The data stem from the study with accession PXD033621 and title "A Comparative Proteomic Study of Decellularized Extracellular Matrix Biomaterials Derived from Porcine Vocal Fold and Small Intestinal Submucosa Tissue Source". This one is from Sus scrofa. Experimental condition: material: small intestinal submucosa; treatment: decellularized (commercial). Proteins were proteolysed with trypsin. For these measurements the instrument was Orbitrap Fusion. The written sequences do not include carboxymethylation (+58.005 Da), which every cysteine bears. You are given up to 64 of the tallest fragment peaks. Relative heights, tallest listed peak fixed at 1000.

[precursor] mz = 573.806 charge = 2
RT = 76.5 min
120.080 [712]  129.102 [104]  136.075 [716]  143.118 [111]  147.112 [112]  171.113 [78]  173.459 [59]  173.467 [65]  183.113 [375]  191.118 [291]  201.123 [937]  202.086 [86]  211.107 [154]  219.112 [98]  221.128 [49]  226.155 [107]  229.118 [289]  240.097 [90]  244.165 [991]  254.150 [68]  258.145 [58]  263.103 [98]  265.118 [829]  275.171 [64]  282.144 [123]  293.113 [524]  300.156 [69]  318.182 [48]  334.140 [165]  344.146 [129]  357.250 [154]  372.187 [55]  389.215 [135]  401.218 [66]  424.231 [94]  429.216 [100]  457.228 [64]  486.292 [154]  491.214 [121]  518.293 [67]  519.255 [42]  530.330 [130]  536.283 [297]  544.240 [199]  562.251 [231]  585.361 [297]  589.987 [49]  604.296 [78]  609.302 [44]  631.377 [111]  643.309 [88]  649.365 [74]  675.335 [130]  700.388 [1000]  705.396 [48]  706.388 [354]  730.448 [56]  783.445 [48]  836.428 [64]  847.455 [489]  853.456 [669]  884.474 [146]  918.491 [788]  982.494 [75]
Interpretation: EVAFDVEIPK
Certainty: near certain, 99%
PTMs: none; Elemental formula: C53H83N11O17; Share of listed intensity explained: 60%; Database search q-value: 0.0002; Order not fixed by the main ion series: E1-V2
Ions assigned:
  147.11 y1
  244.17 y2
  357.25 y3
  486.29 y4
  585.36 y5
  700.39 y6
  847.46 y7
  424.23 y7++
  918.49 y8
  229.12 b2
  300.16 b3
  562.25 b5
  129.10 y1-H2O
  226.16 y2-H2O
  211.11 b2-H2O
  282.14 b3-H2O
  429.22 b4-H2O
  544.24 b5-H2O
  643.31 b6-H2O
  982.49 b9-H2O
  201.12 a2
  143.12 int. VA-CO
  171.11 int. VA
  191.12 int. AF-CO
  219.11 int. AF
  263.10 int. FD
  318.18 int. VAF
  334.14 int. AFD
  344.15 int. DVE
  457.23 int. DVEI
  491.21 int. FDVE
  120.08 Imm-F
Further peaks fit a co-eluting peptide: YEFGIFNQK/2 at m/z 573.28, with y2 275.17, b2 293.11, y3 389.22, y4 536.28, y5 649.37, y6 706.39, y7 853.46